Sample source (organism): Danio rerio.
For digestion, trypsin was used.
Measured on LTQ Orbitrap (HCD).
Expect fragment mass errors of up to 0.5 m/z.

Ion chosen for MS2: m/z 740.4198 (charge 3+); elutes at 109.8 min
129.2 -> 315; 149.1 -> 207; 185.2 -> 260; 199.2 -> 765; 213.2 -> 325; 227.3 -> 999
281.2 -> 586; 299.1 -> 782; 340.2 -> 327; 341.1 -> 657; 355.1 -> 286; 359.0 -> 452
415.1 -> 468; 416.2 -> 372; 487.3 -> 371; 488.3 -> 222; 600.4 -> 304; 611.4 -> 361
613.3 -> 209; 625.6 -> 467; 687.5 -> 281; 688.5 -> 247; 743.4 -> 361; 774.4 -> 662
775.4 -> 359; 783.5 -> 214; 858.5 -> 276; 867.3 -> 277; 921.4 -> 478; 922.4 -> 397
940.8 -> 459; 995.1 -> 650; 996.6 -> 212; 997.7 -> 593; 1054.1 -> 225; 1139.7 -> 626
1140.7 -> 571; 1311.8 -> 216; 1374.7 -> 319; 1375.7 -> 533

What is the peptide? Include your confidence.
ILLFETKPSVAVM(ox)SSLAGALR, very strong, 99%

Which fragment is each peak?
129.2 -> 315 [none]; 149.1 -> 207 [none]; 185.2 -> 260 [none]; 199.2 -> 765 [a2]; 213.2 -> 325 [none]; 227.3 -> 999 [b2]
281.2 -> 586 [none]; 299.1 -> 782 [none]; 340.2 -> 327 [b3]; 341.1 -> 657 [y3-H2O]; 355.1 -> 286 [none]; 359.0 -> 452 [none]
415.1 -> 468 [none]; 416.2 -> 372 [y4]; 487.3 -> 371 [b4 or y5]; 488.3 -> 222 [none]; 600.4 -> 304 [y6 or b11(2+)]; 611.4 -> 361 [none]
613.3 -> 209 [none]; 625.6 -> 467 [none]; 687.5 -> 281 [y7]; 688.5 -> 247 [none]; 743.4 -> 361 [none]; 774.4 -> 662 [y8]
775.4 -> 359 [y8+i]; 783.5 -> 214 [none]; 858.5 -> 276 [none]; 867.3 -> 277 [y17(2+) or b16(2+)]; 921.4 -> 478 [y9]; 922.4 -> 397 [none]
940.8 -> 459 [y18(2+)]; 995.1 -> 650 [none]; 996.6 -> 212 [none]; 997.7 -> 593 [none]; 1054.1 -> 225 [none]; 1139.7 -> 626 [none]
1140.7 -> 571 [none]; 1311.8 -> 216 [none]; 1374.7 -> 319 [y14]; 1375.7 -> 533 [none]